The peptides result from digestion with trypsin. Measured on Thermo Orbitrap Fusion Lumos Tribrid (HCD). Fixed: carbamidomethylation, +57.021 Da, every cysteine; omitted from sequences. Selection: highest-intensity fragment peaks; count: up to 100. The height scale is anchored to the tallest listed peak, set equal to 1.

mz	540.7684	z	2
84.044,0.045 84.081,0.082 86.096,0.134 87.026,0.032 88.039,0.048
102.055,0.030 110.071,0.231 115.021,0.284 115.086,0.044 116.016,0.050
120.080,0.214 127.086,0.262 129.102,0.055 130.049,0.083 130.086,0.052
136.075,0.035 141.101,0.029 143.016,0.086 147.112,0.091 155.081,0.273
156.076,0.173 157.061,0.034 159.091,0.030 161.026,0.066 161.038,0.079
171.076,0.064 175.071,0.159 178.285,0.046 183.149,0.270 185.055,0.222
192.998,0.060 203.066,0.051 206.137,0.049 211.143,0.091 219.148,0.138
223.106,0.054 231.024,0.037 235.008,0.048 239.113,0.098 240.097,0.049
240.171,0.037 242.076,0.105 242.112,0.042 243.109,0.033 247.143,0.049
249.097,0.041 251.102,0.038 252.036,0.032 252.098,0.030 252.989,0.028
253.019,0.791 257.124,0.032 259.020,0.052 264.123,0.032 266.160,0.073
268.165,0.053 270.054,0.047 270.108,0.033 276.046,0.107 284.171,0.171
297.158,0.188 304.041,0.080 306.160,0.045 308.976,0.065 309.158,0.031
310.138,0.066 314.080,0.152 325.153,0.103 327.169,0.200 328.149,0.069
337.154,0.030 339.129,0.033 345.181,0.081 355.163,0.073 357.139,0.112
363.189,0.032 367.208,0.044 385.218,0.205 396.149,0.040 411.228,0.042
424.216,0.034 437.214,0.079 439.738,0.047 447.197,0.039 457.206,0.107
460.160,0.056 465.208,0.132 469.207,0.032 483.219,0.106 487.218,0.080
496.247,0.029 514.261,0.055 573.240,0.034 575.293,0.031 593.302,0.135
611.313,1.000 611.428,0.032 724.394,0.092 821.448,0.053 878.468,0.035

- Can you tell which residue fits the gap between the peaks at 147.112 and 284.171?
  Delta = 137.059; match: histidine (H) (residue mass 137.059).

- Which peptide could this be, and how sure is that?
  1. DSGPLPETHK [99%]

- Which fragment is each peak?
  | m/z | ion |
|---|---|
| 147.112 | y1 |
| 284.171 | y2 |
| 385.218 | y3 |
| 514.261 | y4 |
| 611.313 | y5 |
| 306.160 | y5²⁺ |
| 724.394 | y6 |
| 821.448 | y7 |
| 411.228 | y7²⁺ |
| 878.468 | y8 |
| 439.738 | y8²⁺ |
| 203.066 | b2 |
| 357.139 | b4 |
| 129.102 | y1-H2O |
| 130.086 | y1-NH3 |
| 266.160 | y2-H2O |
| 367.208 | y3-H2O |
| 496.247 | y4-H2O |
| 593.302 | y5-H2O |
| 297.158 | y5-H2O²⁺ |
| 185.055 | b2-H2O |
| 242.076 | b3-H2O |
| 339.129 | b4-H2O |
| 88.039 | a1 |
| 175.071 | a2 |
| 242.112 | internal-SGP |
| 268.165 | internal-GPL |
| 310.138 | internal-PET-H2O |
| 328.149 | internal-PET |
| 465.208 | internal-PETH |
| 84.044 | immonium E-H2O |
| 84.081 | immonium K-NH3 |
| 86.096 | immonium L/I |
| 102.055 | immonium E |
| 110.071 | immonium H |

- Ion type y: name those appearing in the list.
  y1, y2, y3, y4, y5, y6, y7 and y8.

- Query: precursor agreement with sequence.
  With a calculated m/z of 540.7696, the error comes to -2.3 ppm.

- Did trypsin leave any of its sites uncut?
  No missed cleavages.

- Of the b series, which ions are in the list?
  b2 and b4.